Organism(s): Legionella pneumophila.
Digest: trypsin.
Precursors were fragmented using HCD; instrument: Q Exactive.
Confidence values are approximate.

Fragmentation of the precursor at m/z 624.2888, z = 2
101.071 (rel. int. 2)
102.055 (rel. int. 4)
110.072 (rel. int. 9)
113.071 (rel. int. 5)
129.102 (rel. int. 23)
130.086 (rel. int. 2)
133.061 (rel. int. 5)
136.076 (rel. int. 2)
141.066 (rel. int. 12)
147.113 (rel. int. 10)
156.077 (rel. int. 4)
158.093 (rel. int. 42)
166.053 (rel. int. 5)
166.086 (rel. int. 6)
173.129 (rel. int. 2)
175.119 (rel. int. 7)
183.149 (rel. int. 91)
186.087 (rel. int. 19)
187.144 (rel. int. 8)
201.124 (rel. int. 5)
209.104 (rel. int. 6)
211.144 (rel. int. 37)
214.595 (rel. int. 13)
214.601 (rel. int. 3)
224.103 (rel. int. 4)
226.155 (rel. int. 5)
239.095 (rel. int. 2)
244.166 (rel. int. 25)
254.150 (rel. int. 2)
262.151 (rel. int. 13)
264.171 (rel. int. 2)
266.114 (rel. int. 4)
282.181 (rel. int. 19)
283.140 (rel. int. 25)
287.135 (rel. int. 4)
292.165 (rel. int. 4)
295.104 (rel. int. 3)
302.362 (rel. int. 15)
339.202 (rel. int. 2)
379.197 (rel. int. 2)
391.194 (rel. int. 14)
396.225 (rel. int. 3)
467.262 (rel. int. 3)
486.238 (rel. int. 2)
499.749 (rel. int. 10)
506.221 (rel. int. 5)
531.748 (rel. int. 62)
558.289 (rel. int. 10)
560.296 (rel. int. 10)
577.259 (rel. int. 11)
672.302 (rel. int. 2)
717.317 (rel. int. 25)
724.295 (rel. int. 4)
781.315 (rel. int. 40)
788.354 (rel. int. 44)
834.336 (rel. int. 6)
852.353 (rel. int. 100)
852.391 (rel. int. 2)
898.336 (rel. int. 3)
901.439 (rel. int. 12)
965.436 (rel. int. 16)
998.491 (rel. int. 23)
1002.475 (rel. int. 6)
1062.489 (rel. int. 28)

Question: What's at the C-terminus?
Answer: Arginine, i.e. R.

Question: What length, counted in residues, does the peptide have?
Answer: A total of 12 residues.

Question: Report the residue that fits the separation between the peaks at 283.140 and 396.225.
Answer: The interval measures 113.085 and matches leucine or isoleucine (L/I), residue mass 113.084.

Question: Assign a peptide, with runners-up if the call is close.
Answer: NAPIAGM[Oxidation]ADESR (99%)

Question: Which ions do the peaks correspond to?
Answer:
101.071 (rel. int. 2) ?
102.055 (rel. int. 4) imm E
110.072 (rel. int. 9) ?
113.071 (rel. int. 5) ?
129.102 (rel. int. 23) ?
130.086 (rel. int. 2) ?
133.061 (rel. int. 5) ?
136.076 (rel. int. 2) ?
141.066 (rel. int. 12) ?
147.113 (rel. int. 10) ?
156.077 (rel. int. 4) ?
158.093 (rel. int. 42) a(2)
166.053 (rel. int. 5) ?
166.086 (rel. int. 6) ?
173.129 (rel. int. 2) ?
175.119 (rel. int. 7) y(1)
183.149 (rel. int. 91) internal PI-CO
186.087 (rel. int. 19) b(2)
187.144 (rel. int. 8) ?
201.124 (rel. int. 5) ?
209.104 (rel. int. 6) ?
211.144 (rel. int. 37) internal PI
214.595 (rel. int. 13) ?
214.601 (rel. int. 3) ?
224.103 (rel. int. 4) ?
226.155 (rel. int. 5) ?
239.095 (rel. int. 2) ?
244.166 (rel. int. 25) ?
254.150 (rel. int. 2) ?
262.151 (rel. int. 13) y(2)
264.171 (rel. int. 2) ?
266.114 (rel. int. 4) b(3)-NH3
282.181 (rel. int. 19) internal API
283.140 (rel. int. 25) b(3)
287.135 (rel. int. 4) ?
292.165 (rel. int. 4) ?
295.104 (rel. int. 3) ?
302.362 (rel. int. 15) ?
339.202 (rel. int. 2) internal PIAG
379.197 (rel. int. 2) b(4)-NH3
391.194 (rel. int. 14) y(3)
396.225 (rel. int. 3) b(4)
467.262 (rel. int. 3) b(5)
486.238 (rel. int. 2) internal PIAGM[Oxidation]
499.749 (rel. int. 10) y(10)-CH4SO(2+)
506.221 (rel. int. 5) y(4)
531.748 (rel. int. 62) y(10)(2+)
558.289 (rel. int. 10) ?
560.296 (rel. int. 10) ?
577.259 (rel. int. 11) y(5)
672.302 (rel. int. 2) ?
717.317 (rel. int. 25) y(7)-CH4SO
724.295 (rel. int. 4) y(6)
781.315 (rel. int. 40) y(7)
788.354 (rel. int. 44) y(8)-CH4SO
834.336 (rel. int. 6) y(8)-H2O
852.353 (rel. int. 100) y(8)
852.391 (rel. int. 2) ?
898.336 (rel. int. 3) ?
901.439 (rel. int. 12) y(9)-CH4SO
965.436 (rel. int. 16) y(9)
998.491 (rel. int. 23) y(10)-CH4SO
1002.475 (rel. int. 6) ?
1062.489 (rel. int. 28) y(10)

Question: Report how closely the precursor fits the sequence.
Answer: The theoretical m/z is 624.2879, which gives an error of +1.5 ppm.